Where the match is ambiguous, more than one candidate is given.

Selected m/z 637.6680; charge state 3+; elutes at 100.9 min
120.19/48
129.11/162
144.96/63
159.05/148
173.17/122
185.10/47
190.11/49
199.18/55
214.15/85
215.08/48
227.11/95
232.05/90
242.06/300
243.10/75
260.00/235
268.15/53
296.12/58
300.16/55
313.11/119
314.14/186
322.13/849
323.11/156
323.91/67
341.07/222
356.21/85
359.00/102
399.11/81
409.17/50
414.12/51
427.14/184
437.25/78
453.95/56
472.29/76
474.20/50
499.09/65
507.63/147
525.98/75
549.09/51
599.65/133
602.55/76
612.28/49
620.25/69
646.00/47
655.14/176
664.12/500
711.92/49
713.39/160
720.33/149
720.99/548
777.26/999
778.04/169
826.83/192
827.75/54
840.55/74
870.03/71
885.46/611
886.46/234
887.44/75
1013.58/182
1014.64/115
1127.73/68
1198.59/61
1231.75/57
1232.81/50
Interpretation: DGSVLLEALKGDLYDFR (very high, 99%)
Chemical formula: C86H135N21O28 | Monoisotopic mass: 1909.9785 Da | Precursor mass error: +1.9 ppm | Matched intensity: 61% | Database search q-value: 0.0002 | Neutral mass: 1909.982 Da | Residues the ladder does not order: D1-G2, E7-L9, G11-D12, L13-Y14, F16-R17
Peak annotations: 120.19 immonium F | 144.96 a2 | 173.17 b2 | 232.05 a3 | 242.06 b3-H2O | 260.00 b3 | 322.13 y2 | 341.07 b4-H2O | 359.00 b4 | 437.25 y3 | 472.29 b5 | 507.63 y8²⁺ | 655.14 y11-H2O²⁺ | 664.12 y11²⁺ | 713.39 y5 | 720.33 y12²⁺ | 777.26 y13²⁺ | 826.83 y14²⁺ | 870.03 y15²⁺ | 885.46 y7 | 886.46 y7 M+1 | 1013.58 y8 | 1014.64 y8 M+1 | 1198.59 b12

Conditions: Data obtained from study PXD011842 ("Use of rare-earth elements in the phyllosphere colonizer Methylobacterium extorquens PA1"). Species of origin: Methylorubrum extorquens PA1. The protease used was trypsin. The instrument was Orbitrap Fusion, and the fragmentation method was HCD. Fragment m/z values are accurate only to about 0.5.